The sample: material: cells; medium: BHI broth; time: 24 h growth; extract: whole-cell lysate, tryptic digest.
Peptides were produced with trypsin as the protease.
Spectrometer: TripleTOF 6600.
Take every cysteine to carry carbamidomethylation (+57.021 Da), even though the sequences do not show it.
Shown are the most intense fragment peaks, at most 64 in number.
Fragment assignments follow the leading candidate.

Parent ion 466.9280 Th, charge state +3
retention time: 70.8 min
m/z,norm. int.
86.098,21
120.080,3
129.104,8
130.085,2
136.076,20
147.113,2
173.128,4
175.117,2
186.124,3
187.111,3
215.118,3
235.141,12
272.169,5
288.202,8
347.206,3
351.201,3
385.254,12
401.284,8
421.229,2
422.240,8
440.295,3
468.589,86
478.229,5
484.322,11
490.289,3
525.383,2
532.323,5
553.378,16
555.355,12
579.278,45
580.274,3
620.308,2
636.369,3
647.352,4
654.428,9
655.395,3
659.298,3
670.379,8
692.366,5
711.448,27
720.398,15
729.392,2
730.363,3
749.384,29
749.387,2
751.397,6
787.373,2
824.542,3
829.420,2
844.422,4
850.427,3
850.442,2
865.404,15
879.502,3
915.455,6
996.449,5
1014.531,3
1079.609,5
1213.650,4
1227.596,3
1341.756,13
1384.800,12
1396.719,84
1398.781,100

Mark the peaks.
175.117 is y1 +R, 272.169 is y2 +P, 385.254 is y3 +I, 484.322 is y4 +V, 555.355 is y5 +A, 670.379 is y6 +D, 1213.650 is y11, 1341.756 is y12 +K, 186.124 is b2 +GK, 729.392 is b7, 844.422 is b8 +D, 915.455 is b9 +A, 1014.531 is b10 +V, 86.098 is imm L/I, 120.080 is imm F

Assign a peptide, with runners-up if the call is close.
GKPLEGFDAVIPR (prob. 99%)

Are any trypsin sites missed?
No.